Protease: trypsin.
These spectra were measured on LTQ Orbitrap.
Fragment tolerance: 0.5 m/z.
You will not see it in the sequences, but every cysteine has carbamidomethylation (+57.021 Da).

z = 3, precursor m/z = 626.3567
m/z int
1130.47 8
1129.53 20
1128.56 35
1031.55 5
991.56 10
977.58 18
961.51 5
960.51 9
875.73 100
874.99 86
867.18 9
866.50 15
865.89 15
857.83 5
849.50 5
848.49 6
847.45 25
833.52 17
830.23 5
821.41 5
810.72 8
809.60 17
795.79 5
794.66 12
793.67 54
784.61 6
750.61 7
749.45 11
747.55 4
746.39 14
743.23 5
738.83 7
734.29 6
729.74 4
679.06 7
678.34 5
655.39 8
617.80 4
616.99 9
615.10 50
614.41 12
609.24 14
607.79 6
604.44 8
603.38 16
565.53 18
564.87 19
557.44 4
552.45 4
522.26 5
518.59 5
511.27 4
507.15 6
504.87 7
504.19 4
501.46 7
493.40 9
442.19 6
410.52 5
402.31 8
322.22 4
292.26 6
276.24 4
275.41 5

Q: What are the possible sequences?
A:
#1 KYTEVKPALTNMVLAAK: near certain, 99%

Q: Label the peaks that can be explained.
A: b2+ 292.26, y4+ 402.31, b4-H2O+ 504.19, b4+ 522.26, y11++ 564.87, b5-H2O+ 603.38, b5-H2O+ M+1 604.44, b11-H2O++ or y6-H2O+ 614.41, y13++ 678.34, y7+ 746.39, y7+ M+1 747.55, b6+ 749.45, b6+ M+1 750.61, y15++ 793.67, y8+ 847.45, y8+ M+1 848.49, b16++ or y16-H2O++ 865.89, y16++ 874.99, y9+ 960.51, y9+ M+1 961.51, y10+ 1031.55, y11+ 1128.56, y11+ M+1 1129.53

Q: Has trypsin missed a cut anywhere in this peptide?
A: 1, on the C-terminal side of K1.

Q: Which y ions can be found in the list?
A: y4, y7, y8, y9, y10, y11, y13, y15 and y16.

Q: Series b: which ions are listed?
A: b2, b4 and b6.

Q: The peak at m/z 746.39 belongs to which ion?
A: m/z 746.39 represents y7+, namely the last 7 residues (NMVLAAK), charge 1+.